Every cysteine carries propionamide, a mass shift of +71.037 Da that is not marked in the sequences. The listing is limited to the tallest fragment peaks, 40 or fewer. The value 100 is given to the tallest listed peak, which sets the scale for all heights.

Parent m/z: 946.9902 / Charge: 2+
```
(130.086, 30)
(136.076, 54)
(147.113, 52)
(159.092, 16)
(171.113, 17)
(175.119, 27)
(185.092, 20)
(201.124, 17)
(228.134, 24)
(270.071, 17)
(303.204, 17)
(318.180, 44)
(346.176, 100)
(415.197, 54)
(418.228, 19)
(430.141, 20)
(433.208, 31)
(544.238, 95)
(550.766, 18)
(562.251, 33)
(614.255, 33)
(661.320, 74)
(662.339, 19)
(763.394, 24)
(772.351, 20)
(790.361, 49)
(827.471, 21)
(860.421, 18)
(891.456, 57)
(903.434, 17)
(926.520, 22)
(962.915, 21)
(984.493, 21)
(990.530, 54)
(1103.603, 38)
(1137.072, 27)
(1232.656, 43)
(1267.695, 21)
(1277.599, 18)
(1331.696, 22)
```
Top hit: [+27.9949]-LGFSEVELVQM[+15.9949]VVDGVK
Certainty: probable
Calculated monoisotopic mass: 1891.9601 Da
Precursor mass error: +3.0 ppm
Share of listed intensity explained: 70%
Bond coverage: 12 of 16
Protein match: Creatine kinase B-type (CKB, Q5EA61)
Taxon: Bos taurus
Precursor neutral mass: 1891.966 Da
Residues whose order the peaks leave open: L1-F3, G15-V16
Peak assignments: 130.086 y1-NH3; 147.113 y1; 171.113 a2; 228.134 internal VQ; 303.204 y3; 318.180 a3; 346.176 b3; 415.197 b4-H2O; 418.228 y4; 433.208 b4; 544.238 b5-H2O; 562.251 b5; 661.320 b6; 763.394 y7; 772.351 b7-H2O; 790.361 b7; 891.456 y8; 903.434 b8; 984.493 b9-H2O; 990.530 y9; 1103.603 y10; 1232.656 y11; 1277.599 b11

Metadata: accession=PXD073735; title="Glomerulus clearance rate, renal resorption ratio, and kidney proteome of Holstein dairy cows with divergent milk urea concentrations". The sample was sourced from Bos taurus. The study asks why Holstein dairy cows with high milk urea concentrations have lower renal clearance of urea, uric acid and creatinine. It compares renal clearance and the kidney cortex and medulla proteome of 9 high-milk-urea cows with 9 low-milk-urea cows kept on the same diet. Sample conditions: strain: German Holstein; material: kidney cortex and medulla; medium: total mixed ration, 15% crude protein. The digesting enzyme was trypsin. The measurements were made on Q Exactive HF.